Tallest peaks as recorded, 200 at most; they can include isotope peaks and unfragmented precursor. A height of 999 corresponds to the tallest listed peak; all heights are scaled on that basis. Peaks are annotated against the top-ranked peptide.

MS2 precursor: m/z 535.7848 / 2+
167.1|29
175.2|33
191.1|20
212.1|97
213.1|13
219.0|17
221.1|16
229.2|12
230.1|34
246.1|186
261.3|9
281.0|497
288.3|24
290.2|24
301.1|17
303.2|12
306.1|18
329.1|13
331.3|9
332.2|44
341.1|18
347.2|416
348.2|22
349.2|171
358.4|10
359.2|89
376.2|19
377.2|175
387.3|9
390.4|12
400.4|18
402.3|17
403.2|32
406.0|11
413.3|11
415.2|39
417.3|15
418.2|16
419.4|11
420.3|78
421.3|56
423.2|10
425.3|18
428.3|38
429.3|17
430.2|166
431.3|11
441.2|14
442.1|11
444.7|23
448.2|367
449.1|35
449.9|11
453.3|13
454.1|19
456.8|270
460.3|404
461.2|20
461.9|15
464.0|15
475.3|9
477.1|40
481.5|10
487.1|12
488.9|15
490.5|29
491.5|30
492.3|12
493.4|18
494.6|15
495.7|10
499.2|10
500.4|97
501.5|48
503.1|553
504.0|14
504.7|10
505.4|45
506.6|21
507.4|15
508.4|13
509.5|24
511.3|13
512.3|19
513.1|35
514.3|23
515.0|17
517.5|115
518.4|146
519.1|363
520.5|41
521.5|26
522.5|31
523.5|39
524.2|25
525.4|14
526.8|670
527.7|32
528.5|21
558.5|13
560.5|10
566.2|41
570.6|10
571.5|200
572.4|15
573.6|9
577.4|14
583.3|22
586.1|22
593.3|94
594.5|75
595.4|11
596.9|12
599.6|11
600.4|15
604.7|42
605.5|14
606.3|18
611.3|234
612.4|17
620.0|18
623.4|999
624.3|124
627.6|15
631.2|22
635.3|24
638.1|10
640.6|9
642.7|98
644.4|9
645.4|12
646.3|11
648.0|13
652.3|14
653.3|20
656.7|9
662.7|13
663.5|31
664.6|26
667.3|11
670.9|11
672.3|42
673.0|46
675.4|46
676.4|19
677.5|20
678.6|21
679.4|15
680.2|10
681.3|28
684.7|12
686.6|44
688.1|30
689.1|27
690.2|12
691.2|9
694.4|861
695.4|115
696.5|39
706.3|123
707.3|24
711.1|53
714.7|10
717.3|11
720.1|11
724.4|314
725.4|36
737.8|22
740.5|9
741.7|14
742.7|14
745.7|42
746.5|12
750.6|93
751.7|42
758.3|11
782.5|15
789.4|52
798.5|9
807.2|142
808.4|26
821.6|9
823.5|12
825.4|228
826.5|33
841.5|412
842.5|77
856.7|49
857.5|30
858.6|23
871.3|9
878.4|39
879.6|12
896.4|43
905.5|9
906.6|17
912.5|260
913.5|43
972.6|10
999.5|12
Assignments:
* 175.2 = y1+
* 246.1 = y2+
* 347.2 = y3+
* 460.3 = y4+
* 623.4 = y5+
* 694.4 = y6+
* 841.5 = y7+
* 912.5 = y8+
* 456.8 = y8++
* 500.4 = y9++
* 230.1 = b3+
* 377.2 = b4+
* 448.2 = b5+
* 611.3 = b6+
* 724.4 = b7+
* 825.4 = b8+
* 896.4 = b9+
* 212.1 = b3-H2O+
* 359.2 = b4-H2O+
* 430.2 = b5-H2O+
* 593.3 = b6-H2O+
* 706.3 = b7-H2O+
* 878.4 = b9-H2O+
* 349.2 = a4+
* 420.3 = a5+
* 526.8 = precursor-H2O++
* 431.3 = b5-H2O+ iso1
* 449.1 = b5+ iso1
* 461.2 = y4+ iso1
* 612.4 = b6+ iso1
* 624.3 = y5+ iso1
* 695.4 = y6+ iso1
* 707.3 = b7-H2O+ iso1
* 725.4 = b7+ iso1
* 826.5 = b8+ iso1
* 842.5 = y7+ iso1
* 879.6 = b9-H2O+ iso1
* 913.5 = y8+ iso1
Rank 1: ASAFAYLTAR
Confidence: almost certain
Mods: none
Calculated mass: 1069.5556 Da
Mass error: -0.6 ppm
Cleavages seen: 9 of 9
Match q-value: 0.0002
Measured neutral mass: 1069.555 Da
Order taken from the database: none

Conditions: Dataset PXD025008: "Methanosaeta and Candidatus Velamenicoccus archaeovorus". Recorded for this sample: run type: fraction series; organism: Methanosaeta and Candidatus Velamenicoccus archaeovorus (enrichment culture); material: cells; medium: methanogenic medium with limonene as carbon source; extract: 10 000 S pellet (10kS cells); fraction: gel slice 02. For digestion, trypsin was used. Instrument: LTQ Orbitrap Velos (fragmentation by CID). Fragment tolerance: 0.5 m/z.